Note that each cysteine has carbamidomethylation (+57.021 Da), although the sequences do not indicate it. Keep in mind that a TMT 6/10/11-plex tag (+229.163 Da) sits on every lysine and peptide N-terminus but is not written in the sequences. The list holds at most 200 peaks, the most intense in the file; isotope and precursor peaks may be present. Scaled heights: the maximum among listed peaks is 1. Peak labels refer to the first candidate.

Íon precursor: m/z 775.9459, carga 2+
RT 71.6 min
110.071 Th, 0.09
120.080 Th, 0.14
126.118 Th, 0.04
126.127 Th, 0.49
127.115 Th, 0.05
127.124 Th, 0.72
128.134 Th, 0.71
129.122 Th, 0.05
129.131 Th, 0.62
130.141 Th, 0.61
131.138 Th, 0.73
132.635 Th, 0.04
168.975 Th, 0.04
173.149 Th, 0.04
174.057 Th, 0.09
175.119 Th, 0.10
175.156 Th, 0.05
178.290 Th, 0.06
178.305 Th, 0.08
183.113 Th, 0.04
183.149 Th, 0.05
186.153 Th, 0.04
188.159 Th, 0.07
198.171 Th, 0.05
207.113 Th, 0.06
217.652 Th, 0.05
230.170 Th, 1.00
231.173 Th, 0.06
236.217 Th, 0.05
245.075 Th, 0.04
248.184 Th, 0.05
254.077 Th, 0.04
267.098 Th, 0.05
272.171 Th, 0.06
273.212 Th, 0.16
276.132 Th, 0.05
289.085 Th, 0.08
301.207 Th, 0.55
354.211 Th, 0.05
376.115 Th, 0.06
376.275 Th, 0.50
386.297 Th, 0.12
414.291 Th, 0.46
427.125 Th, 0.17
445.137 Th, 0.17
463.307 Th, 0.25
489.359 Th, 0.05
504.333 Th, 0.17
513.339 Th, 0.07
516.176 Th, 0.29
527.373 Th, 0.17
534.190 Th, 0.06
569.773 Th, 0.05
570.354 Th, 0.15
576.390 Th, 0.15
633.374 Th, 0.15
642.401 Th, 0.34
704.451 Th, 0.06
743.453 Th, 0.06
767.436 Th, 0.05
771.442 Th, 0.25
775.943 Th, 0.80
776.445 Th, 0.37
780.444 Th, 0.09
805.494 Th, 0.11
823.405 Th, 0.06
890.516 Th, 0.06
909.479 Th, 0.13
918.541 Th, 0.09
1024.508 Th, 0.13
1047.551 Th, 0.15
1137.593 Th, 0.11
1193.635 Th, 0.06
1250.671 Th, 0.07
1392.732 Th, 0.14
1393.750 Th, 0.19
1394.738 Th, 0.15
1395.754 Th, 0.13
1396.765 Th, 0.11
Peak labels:
ion	m/z
y1	376.275
y2	504.333
y3	633.374
y4	780.444
y5	909.479
y6	1024.508
y7	1137.593
y8	1250.671
b1	301.207
b2	414.291
b3	527.373
b4	642.401
b5	771.442
b7	1047.551
a1	273.212
a2	386.297
parent-NH3 2+	767.436
parent 2+	775.943
internal DE	245.075
Imm-F	120.080
whole tag	230.170
reporter ion	126.118
reporter ion	126.127
reporter ion	127.124
reporter ion	128.134
reporter ion	129.131
reporter ion	130.141
reporter ion	131.138
whole tag isotope	231.173
parent 2+ isotope	776.445
Top hit: AIIDEFEQK
Reliability: 99%
Runners-up: none
Molecular formula: C65[13C]8H117N13[15N]2O21 | Calculated mass: 1549.8758 Da | Mass error: +1.0 ppm | Bonds covered: 8 of 8 | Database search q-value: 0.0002 | Measured neutral mass: 1549.877 Da | Order not shown by the fragments: none

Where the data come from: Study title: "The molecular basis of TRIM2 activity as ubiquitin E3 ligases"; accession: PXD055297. Species in the dataset: Homo sapiens and Mus musculus. Conditions of this sample: method: TMT isobaric labelling, high pH reversed-phase fractionation, nanoLC-MS/MS DDA; fraction: fraction 10. The proteins underwent trypsin digestion. MS/MS fragmentation: HCD.